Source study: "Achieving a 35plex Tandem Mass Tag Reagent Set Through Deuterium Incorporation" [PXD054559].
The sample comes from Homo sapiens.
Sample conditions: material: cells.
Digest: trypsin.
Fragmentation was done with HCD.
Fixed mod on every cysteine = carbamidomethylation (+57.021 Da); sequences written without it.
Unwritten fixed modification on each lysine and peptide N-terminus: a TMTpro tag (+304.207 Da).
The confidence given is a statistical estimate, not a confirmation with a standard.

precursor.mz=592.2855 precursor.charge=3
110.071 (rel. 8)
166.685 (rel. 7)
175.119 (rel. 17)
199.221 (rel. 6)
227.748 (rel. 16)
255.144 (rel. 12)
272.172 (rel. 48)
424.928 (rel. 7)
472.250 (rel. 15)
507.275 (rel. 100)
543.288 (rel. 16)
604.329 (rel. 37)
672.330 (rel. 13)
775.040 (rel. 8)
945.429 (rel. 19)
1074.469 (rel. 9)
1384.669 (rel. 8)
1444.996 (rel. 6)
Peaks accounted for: 175.119: y1 +R | 272.172: y2 +P | 472.250: y4 +AE | 543.288: y5 +A | 672.330: y6 +E | 945.429: y9 +GSE | 1074.469: y10 +E | 507.275: b2 +SD | 604.329: b3 +P | 255.144: y2-NH3
Likeliest peptide: SDPPEGSEEAAEPR (confidence 99%)
Mods: only the fixed ones | Elemental formula: C67[13C]7H116N18[15N]2O30 | Mass error: +0.3 ppm | Intensity explained: 81% | Bonds covered: 9 of 13 | Organism: Homo sapiens | Precursor neutral mass: 1773.835 Da | Order not shown by the fragments: S1-D2, G6-E8, A11-E12